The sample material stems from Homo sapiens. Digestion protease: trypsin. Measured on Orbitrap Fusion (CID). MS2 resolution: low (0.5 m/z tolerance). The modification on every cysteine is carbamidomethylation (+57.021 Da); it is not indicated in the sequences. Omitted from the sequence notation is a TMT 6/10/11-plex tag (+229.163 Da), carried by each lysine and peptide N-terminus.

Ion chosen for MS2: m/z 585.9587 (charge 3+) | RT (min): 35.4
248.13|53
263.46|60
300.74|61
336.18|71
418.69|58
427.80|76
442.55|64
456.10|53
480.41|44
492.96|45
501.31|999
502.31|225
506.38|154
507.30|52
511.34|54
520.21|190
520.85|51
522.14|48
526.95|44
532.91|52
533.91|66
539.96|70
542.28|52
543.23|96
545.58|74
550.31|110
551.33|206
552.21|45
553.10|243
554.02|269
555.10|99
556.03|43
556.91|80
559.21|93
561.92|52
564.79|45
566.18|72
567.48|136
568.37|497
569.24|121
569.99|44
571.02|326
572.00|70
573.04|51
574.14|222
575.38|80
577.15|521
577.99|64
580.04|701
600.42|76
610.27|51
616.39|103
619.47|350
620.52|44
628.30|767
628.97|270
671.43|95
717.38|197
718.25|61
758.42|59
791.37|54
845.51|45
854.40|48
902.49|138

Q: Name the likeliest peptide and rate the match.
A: GQQGASSGHTDPAGTR (confident)

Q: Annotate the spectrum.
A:
501.31  y5
628.30  b11²⁺
580.04  precursor-H2O³⁺
619.47  b11-H2O²⁺
571.02  b10²⁺
502.31  y5 M+1
717.38  y7
520.21  b9²⁺
902.49  b8
616.39  y6
543.23  y11²⁺ or b3
671.43  b5
600.42  b4
427.80  y8²⁺
718.25  y7 M+1
758.42  b6
791.37  b15²⁺
854.40  y8
845.51  b7